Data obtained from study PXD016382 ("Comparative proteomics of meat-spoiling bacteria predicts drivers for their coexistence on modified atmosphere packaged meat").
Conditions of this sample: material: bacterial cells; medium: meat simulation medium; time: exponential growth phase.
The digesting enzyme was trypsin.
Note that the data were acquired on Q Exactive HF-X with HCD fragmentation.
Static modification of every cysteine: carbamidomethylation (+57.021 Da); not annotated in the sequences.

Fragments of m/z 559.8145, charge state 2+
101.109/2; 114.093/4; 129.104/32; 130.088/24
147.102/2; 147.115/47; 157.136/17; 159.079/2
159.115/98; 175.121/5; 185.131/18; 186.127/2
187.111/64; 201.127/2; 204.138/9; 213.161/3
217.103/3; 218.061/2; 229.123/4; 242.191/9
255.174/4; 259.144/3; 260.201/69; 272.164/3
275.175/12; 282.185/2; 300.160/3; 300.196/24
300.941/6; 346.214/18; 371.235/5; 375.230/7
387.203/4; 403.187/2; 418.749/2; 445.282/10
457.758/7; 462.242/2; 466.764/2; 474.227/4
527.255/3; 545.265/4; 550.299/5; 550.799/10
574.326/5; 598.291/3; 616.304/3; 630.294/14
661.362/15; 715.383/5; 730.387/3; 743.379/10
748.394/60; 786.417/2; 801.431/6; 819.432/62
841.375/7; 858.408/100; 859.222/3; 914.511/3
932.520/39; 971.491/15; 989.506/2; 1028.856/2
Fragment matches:
147.115: y1 +K
204.138: y2 +G
275.175: y3 +A
346.214: y4 +A
445.282: y5 +V
574.326: y6 +E
661.362: y7 +S
748.394: y8 +S
819.432: y9 +A
932.520: y10 +I
466.764: y10(2+)
187.111: b2 +SV
300.196: b3 +I
371.235: b4 +A
129.104: y1-H2O
130.088: y1-NH3
186.127: y2-H2O
730.387: y8-H2O
914.511: y10-H2O
457.758: y10-H2O(2+)
282.185: b3-H2O
159.115: a2
157.136: internal IA-CO
159.079: internal AS
185.131: internal IA
201.127: internal EV-CO
213.161: internal VI
229.123: internal EV
272.164: internal IAS
300.160: internal EVA
403.187: internal SSEV
101.109: imm K
Hits:
* SVIASSEVAAGK (confidence 0.99)
Modifications: none
Molecular formula: C47H83N13O18
Monoisotopic mass: 1117.5979 Da
Share of listed intensity explained: 65%
Bonds covered: 10 of 11
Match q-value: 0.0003
Neutral mass: 1117.614 Da
Residues whose order the peaks leave open: S1-V2